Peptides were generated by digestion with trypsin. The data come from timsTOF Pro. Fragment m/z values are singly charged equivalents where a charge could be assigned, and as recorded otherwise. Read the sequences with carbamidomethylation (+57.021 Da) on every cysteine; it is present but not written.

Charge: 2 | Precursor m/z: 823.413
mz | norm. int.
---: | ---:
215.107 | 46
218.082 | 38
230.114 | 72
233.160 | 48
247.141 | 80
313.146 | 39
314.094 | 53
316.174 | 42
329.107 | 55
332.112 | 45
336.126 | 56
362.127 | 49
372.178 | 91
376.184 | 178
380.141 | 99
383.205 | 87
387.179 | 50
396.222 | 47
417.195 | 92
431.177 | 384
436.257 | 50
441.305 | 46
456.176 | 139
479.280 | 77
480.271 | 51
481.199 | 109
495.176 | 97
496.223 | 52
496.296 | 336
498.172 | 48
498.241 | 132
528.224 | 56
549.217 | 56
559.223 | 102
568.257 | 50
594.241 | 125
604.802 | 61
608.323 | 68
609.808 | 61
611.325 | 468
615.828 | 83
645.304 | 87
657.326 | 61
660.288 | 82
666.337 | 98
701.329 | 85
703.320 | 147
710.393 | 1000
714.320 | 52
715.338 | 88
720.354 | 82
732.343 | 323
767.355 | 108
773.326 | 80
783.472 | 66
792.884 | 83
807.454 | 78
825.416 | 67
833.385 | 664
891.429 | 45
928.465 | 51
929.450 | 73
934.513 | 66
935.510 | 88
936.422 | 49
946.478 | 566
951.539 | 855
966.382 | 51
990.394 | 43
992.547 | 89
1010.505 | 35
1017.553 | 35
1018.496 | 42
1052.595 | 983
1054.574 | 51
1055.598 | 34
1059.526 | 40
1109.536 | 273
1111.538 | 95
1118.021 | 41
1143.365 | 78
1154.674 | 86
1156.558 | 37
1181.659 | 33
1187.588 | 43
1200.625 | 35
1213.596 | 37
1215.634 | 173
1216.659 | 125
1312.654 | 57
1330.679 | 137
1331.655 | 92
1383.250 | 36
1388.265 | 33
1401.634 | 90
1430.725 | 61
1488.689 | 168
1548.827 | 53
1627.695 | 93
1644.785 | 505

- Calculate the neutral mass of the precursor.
  1644.811 Da, i.e. (m/z − 1.00728) × 2.

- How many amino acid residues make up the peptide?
  Its length is 14 residues.

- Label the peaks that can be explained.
  431.177 b4, 479.280 y4-NH3, 496.296 y4, 594.241 b5, 608.323 y10++, 611.325 y5, 657.326 y11-NH3++, 710.393 y6, 934.513 y8-NH3, 936.422 b8, 951.539 y8, 1052.595 y9, 1215.634 y10, 1312.654 y11-H2O, 1330.679 y11

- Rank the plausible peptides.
  1) TDVN(+0.98)YTQLVDLHAR (0.99)

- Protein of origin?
  Phospholipid hydroperoxide glutathione peroxidase GPX4 (Gpx4, O70325), residues 76 to 89; it is shared, with other genes numbering 1.